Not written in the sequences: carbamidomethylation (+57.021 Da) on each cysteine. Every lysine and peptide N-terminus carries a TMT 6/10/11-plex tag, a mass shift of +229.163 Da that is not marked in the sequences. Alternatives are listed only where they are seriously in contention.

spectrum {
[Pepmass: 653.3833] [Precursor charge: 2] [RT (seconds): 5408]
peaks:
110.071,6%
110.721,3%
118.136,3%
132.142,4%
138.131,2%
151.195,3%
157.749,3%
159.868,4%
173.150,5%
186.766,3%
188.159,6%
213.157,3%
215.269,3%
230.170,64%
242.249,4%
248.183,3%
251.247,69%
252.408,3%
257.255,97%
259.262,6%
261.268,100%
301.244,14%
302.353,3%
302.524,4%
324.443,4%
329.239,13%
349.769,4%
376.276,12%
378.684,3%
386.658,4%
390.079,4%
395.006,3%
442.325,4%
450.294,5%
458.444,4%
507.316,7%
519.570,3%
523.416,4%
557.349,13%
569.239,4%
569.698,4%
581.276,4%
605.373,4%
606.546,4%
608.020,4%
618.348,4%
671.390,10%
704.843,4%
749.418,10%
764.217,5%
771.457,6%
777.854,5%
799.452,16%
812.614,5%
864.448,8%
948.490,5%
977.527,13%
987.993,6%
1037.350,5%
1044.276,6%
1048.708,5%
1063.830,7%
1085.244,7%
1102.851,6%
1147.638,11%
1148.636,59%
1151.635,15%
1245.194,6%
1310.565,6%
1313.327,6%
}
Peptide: VLDNQMK
Confidence in the match: confident, 99%
Other contenders: n/a
Error: -0.6 ppm; Explained intensity: 25%; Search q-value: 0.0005; Organism: Mytilus galloprovincialis; Observed mass: 1304.752 Da; Order not fixed by the main ion series: none
Explained peaks: 230.17 is intact tag, 799.45 is b5, 301.24 is a1, 329.24 is b1, 557.35 is b3, 977.53 is y6, 376.28 is y1, 749.42 is y4, 671.39 is b4, 864.45 is y5, 507.32 is y2, 771.46 is a5, 618.35 is y3-17, 442.33 is b2

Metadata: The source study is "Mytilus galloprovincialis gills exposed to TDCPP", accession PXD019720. Derived from Mytilus galloprovincialis. Experimental condition: run type: fraction series; material: gills; mixed conditions: control, solvent control (acetone) and TDCPP 10 µg/L at 7 and 28 days; extract: high pH reversed-phase peptide fraction; fraction: fraction 5. The protein sample was treated with trypsin for digestion. Instrument of acquisition: LTQ Orbitrap Elite.